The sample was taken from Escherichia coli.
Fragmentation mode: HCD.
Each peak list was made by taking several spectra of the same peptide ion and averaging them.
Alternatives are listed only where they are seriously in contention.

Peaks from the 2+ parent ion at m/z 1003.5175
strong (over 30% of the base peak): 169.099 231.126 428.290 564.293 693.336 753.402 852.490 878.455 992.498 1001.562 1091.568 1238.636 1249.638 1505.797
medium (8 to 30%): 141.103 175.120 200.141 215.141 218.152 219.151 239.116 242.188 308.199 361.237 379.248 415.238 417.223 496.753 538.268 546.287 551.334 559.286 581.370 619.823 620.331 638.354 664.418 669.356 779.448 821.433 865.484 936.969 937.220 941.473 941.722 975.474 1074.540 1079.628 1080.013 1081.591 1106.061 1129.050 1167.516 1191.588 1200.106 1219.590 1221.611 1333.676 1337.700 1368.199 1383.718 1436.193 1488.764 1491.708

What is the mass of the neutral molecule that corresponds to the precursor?
2005.020 Da, which is the difference m/z − 1.00728 multiplied by 2.

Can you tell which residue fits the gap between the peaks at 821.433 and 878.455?
The residue mass of glycine (G) is 57.021, which matches the gap of 57.022.

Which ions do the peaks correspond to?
[(175.120, "y1"), (417.223, "y4"), (564.293, "y5"), (693.336, "y6"), (821.433, "y7"), (878.455, "y8"), (992.498, "y9"), (496.753, "y9 2+"), (1091.568, "y10"), (546.287, "y10 2+"), (1238.636, "y11"), (619.823, "y11 2+"), (1337.700, "y12"), (1505.797, "y14"), (753.402, "y14 2+"), (975.474, "y9-NH3"), (1074.540, "y10-NH3"), (1221.611, "y11-NH3"), (1488.764, "y14-NH3"), (141.103, "int. PA-CO"), (169.099, "int. PA"), (415.238, "int. PAVF"), (620.331, "y11 2+ isotope")]

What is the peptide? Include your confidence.
1) NVMGVPAVFVNGKEFGQGR - very strong

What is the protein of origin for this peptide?
Alkyl hydroperoxide reductase subunit F (ahpF, P35340), residues 167 to 185.

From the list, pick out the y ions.
y1, y4, y5, y6, y7, y8, y9, y10, y11, y12 and y14.